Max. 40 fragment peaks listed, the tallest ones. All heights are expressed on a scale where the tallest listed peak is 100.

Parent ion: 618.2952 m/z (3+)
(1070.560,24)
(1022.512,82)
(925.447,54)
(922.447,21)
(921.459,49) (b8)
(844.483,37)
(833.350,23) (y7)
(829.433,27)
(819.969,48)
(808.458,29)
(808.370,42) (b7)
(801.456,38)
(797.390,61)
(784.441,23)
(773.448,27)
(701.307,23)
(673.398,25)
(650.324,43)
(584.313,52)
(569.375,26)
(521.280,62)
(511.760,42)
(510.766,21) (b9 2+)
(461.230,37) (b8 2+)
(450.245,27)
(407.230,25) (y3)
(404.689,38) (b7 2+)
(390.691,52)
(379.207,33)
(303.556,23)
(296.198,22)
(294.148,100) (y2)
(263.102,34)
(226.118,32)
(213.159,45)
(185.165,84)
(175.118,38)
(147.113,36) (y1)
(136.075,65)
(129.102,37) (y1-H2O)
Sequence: HLHSEGFLVFAGC[+47.9847]LM[+15.9949]K
Match probability: 0.35
Close rivals: none in contention

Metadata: Organism: Bos taurus. Experimental condition: strain: German Holstein; material: kidney cortex and medulla; medium: total mixed ration, 15% crude protein. The digesting enzyme was trypsin. Source instrument: Q Exactive HF.